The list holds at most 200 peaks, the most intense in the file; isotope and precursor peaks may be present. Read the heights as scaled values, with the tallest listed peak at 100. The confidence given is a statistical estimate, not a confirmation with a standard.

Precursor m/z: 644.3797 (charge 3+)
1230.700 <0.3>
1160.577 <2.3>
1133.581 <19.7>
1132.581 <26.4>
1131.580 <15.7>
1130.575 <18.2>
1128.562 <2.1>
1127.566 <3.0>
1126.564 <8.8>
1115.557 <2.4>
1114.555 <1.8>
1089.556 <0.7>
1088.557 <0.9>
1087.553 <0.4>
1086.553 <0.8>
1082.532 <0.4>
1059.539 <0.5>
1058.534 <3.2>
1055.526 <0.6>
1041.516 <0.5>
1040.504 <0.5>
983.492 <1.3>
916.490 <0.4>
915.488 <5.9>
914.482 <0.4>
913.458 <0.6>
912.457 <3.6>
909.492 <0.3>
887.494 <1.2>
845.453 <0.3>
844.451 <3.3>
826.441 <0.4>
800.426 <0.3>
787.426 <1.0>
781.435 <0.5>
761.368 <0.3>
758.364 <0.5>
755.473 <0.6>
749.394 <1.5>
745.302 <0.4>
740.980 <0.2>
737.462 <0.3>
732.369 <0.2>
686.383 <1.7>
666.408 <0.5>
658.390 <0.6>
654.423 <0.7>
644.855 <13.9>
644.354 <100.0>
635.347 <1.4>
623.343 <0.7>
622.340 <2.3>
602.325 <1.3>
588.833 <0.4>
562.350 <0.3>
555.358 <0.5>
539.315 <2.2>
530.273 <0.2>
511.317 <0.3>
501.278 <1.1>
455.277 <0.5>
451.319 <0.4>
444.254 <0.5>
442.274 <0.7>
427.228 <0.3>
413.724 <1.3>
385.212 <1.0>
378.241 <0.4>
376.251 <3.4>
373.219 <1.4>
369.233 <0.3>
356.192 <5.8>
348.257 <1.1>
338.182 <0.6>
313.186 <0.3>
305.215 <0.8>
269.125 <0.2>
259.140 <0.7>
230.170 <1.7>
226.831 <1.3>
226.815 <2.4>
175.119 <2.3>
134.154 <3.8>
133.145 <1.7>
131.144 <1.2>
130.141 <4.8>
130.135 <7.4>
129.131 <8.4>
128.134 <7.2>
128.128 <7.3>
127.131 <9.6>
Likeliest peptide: [TMTpro]-HLVTPGIQDSQK[TMTpro]
P(correct): 0.90
PTMs: a TMTpro tag on the N-terminus and a TMTpro tag on K12; Elemental formula: C73[13C]14H145N19[15N]4O25; Mass error: +2.1 ppm; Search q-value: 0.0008; Observed mass: 1930.117 Da; Stretches of unproven order: P5-G6, S10-Q11
Peak identities:
- 127.131: tag reporter
- 128.128: tag reporter
- 128.134: tag reporter
- 129.131: tag reporter
- 130.135: tag reporter
- 130.141: tag reporter
- 131.144: tag reporter
- 133.145: tag reporter
- 134.154: tag reporter
- 305.215: tag ion
- 369.233: b4-H2O++
- 378.241: b4++
- 442.274: b1
- 451.319: y1
- 455.277: b6++
- 555.358: b2
- 562.350: y2-NH3
- 588.833: y8++
- 654.423: b3
- 666.408: y3
- 737.462: b4-H2O
- 755.473: b4
- 781.435: y4
- 909.492: y5
Likely co-fragmented peptide: [TMTpro]-AYFTGAPTR (2+, m/z 644.35): y1 175.119, y3 373.219, y4 444.254, y5 501.278, b2 539.315, y6 602.325, b3 686.383, y7 749.394, b4 787.426, b5 844.451, y8 912.457, b6 915.488

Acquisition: Protease: trypsin. The mass spectrometer was Orbitrap Fusion Lumos.